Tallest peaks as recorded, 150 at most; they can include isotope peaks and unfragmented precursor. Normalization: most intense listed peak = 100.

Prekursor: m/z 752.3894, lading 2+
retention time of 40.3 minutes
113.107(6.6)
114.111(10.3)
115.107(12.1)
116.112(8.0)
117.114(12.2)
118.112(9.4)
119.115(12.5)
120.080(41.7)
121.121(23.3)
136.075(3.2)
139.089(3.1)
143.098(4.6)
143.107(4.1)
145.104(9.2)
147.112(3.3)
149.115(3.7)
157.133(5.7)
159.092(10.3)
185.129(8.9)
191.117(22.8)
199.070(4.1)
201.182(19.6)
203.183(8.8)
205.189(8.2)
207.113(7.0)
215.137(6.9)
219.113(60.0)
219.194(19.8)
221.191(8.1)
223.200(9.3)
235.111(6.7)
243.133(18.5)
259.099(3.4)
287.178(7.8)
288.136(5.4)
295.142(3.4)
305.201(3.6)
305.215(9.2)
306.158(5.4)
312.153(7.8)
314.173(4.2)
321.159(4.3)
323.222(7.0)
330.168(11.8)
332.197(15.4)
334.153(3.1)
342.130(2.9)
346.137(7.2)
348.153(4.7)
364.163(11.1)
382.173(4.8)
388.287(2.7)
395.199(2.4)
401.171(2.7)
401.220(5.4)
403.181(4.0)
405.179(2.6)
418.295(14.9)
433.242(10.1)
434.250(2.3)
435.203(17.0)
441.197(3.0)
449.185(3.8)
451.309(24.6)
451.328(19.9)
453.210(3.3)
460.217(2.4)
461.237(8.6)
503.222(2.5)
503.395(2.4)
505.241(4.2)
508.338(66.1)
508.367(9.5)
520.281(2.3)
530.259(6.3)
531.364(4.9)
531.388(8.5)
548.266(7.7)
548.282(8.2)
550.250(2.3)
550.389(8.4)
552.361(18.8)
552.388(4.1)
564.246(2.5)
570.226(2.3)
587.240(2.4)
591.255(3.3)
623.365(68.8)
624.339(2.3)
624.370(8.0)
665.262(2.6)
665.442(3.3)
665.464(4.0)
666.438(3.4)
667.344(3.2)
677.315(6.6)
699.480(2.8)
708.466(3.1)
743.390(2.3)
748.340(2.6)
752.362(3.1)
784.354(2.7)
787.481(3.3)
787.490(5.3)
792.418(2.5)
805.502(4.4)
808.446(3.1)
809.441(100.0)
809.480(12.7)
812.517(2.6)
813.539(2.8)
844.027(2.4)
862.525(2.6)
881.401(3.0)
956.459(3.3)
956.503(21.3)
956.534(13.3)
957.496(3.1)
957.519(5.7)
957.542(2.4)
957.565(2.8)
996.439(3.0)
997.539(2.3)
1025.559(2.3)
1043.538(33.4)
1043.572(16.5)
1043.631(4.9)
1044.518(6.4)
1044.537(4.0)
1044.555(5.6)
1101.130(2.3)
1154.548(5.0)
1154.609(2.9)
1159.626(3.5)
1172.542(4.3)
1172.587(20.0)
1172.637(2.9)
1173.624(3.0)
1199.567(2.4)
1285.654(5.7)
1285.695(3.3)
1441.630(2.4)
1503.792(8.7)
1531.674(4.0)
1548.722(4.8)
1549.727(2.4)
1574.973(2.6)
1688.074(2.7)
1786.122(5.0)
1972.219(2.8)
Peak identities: y1 = 451.309 | y2 = 508.338 | y3 = 623.365 | y4 = 809.441 | y5 = 956.503 | y6 = 1043.538 | y7 = 1172.587 | y8 = 1285.654 | b2 = 219.113 | b3 = 332.197 | b4 = 461.237 | b5 = 548.266 | b7 = 881.401 | b8 = 996.439 | y4-NH3 = 792.418 | b5-H2O = 530.259 | b6-H2O = 677.315 | a2 = 191.117 | a4 = 433.242 | p-H2O^2 = 743.390 | int(AL-CO) = 157.133 | int(AL) = 185.129 | int(LE-CO) = 215.137 | int(LE) = 243.133 | int(FW-CO) = 306.158 | int(FW) = 334.153 | imm(W) = 159.092 | reporter = 113.107 | reporter = 114.111 | reporter = 115.107 | reporter = 116.112 | reporter = 117.114 | reporter = 118.112 | reporter = 119.115 | reporter = 121.121 | y3 13C = 624.370
Top hit: FALESFWDGK(+304.21) - secure, 99%
PTMs: an iTRAQ 8-plex tag on K10
Monoisotopic mass: 1502.7712 Da
Precursor mass error: -4.6 ppm
Intensity explained: 50%
Backbone bonds with an ion: 8 of 9
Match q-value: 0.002
Measured neutral mass: 1502.764 Da

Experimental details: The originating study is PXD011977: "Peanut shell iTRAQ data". The sample was obtained from Arachis hypogaea. Sample conditions: run type: fraction series; material: shell; extract: high-pH reversed-phase peptide fraction; itraq channels: mixed treatment conditions. Digestion of the proteins employed trypsin. Data were collected on TripleTOF 5600.